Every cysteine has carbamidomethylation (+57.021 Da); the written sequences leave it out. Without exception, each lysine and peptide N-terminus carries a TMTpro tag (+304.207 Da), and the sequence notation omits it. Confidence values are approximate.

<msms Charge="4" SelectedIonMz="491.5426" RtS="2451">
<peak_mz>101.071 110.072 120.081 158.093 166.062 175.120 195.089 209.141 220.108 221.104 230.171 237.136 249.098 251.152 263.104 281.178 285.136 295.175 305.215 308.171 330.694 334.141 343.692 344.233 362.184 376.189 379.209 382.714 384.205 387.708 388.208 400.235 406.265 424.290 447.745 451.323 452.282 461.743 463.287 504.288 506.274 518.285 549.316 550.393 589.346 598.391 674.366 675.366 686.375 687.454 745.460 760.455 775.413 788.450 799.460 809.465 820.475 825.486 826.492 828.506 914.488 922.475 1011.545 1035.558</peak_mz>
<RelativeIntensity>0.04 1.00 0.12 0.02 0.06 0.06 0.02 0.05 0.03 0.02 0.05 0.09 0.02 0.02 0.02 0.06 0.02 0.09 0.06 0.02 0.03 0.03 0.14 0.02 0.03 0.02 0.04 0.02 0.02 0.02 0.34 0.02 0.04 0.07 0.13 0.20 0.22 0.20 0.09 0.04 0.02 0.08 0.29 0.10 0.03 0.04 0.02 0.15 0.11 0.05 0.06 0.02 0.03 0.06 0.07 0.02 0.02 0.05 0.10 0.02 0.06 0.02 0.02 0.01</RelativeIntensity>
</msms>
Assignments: immonium H at 110.072, b4++ at 388.208, b1 at 452.282, y1 at 451.323, b5++ at 461.743, immonium F at 120.081, y2 at 550.393, b2++ at 295.175, int HV at 237.136, b6++ at 518.285, a1 at 424.290, whole tag at 305.215, int HV-CO at 209.141, y3 at 687.454, int LQH at 379.209, immonium Q at 101.071, b2 at 589.346, b3++ at 330.694, b4 at 775.413, int ADF at 334.141, y3++ at 344.233, int DF at 263.104, b5 at 922.475, int DFL at 376.189, b6 at 1035.558
Best match: FHADFLLQHVK, probability 99%
Mods: only the fixed ones; Precursor mass error: +3.9 ppm; Share of listed intensity explained: 59%; Bonds covered: 9 of 10; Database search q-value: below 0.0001; Protein: Serine hydrolase BPHL (Bphl, Q8R164); Residues: 250-260; Taxon: Mus musculus; Precursor neutral mass: 1962.141 Da; Residues whose order the peaks leave open: L7-Q8

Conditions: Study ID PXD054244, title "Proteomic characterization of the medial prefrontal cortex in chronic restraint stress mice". The origin of the sample is Mus musculus. The protease here was trypsin. Spectrometer: Orbitrap Fusion Lumos.